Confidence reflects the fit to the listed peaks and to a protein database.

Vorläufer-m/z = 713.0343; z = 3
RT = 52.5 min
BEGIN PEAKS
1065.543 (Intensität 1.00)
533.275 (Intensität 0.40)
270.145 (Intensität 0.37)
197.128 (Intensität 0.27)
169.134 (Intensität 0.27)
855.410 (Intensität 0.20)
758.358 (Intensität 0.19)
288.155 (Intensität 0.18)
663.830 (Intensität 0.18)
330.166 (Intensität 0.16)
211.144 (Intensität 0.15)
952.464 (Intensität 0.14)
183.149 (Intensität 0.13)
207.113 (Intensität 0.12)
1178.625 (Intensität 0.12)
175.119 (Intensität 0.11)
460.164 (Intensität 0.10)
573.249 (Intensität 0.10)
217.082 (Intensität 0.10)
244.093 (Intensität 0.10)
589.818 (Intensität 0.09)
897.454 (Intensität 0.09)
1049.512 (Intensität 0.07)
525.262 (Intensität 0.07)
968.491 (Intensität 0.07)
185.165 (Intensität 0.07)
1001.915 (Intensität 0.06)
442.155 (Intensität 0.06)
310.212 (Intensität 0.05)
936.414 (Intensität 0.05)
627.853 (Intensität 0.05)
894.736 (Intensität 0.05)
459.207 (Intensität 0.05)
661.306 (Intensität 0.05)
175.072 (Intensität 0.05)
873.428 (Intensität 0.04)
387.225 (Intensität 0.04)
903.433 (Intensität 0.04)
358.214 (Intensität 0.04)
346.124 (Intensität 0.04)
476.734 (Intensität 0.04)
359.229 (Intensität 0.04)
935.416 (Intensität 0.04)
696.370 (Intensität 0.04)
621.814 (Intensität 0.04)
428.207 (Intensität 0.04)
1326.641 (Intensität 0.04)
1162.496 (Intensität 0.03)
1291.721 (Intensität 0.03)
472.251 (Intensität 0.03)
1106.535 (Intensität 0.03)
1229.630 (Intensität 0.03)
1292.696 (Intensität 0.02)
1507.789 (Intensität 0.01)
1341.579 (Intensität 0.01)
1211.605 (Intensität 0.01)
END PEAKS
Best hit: SSLVNESEIIPASNGHEVVR, 99%
Mods: none
Molecular formula: C90H149N27O33
Monoisotopic mass: 2136.0811 Da
Precursor mass error: -0.0 ppm
Protein match: Lymphoid enhancer-binding factor 1 (Lef1, P27782)
Protein positions: 53-72
Species: Mus musculus
Order not shown by the fragments: N5-E6, S7-E8, S13-V19
Peak identities:
BEGIN PEAKS
1065.543 (Intensität 1.00) = y10
533.275 (Intensität 0.40) = y10^2
270.145 (Intensität 0.37) = b3-H2O
197.128 (Intensität 0.27) = unassigned
169.134 (Intensität 0.27) = unassigned
855.410 (Intensität 0.20) = unassigned
758.358 (Intensität 0.19) = unassigned
288.155 (Intensität 0.18) = b3
663.830 (Intensität 0.18) = unassigned
330.166 (Intensität 0.16) = int(SEI)
211.144 (Intensität 0.15) = int(IP)
952.464 (Intensität 0.14) = unassigned
183.149 (Intensität 0.13) = int(IP-CO)
207.113 (Intensität 0.12) = unassigned
1178.625 (Intensität 0.12) = y11
175.119 (Intensität 0.11) = y1
460.164 (Intensität 0.10) = int(NESE)
573.249 (Intensität 0.10) = unassigned
217.082 (Intensität 0.10) = int(ES)
244.093 (Intensität 0.10) = int(NE)
589.818 (Intensität 0.09) = y11^2
897.454 (Intensität 0.09) = y8
1049.512 (Intensität 0.07) = unassigned
525.262 (Intensität 0.07) = unassigned
968.491 (Intensität 0.07) = y9
185.165 (Intensität 0.07) = unassigned
1001.915 (Intensität 0.06) = unassigned
442.155 (Intensität 0.06) = unassigned
310.212 (Intensität 0.05) = unassigned
936.414 (Intensität 0.05) = unassigned
627.853 (Intensität 0.05) = unassigned
894.736 (Intensität 0.05) = unassigned
459.207 (Intensität 0.05) = int(ESEI)
661.306 (Intensität 0.05) = unassigned
175.072 (Intensität 0.05) = b2
873.428 (Intensität 0.04) = unassigned
387.225 (Intensität 0.04) = b4
903.433 (Intensität 0.04) = unassigned
358.214 (Intensität 0.04) = unassigned
346.124 (Intensität 0.04) = int(ESE)
476.734 (Intensität 0.04) = unassigned
359.229 (Intensität 0.04) = a4
935.416 (Intensität 0.04) = unassigned
696.370 (Intensität 0.04) = unassigned
621.814 (Intensität 0.04) = unassigned
428.207 (Intensität 0.04) = unassigned
1326.641 (Intensität 0.04) = unassigned
1162.496 (Intensität 0.03) = unassigned
1291.721 (Intensität 0.03) = y12
472.251 (Intensität 0.03) = unassigned
1106.535 (Intensität 0.03) = unassigned
1229.630 (Intensität 0.03) = unassigned
1292.696 (Intensität 0.02) = unassigned
1507.789 (Intensität 0.01) = y14
1341.579 (Intensität 0.01) = unassigned
1211.605 (Intensität 0.01) = unassigned
END PEAKS

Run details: The sample comes from Mus musculus. Proteolytic enzyme: trypsin. Instrument and fragmentation method: Q Exactive HF-X, HCD.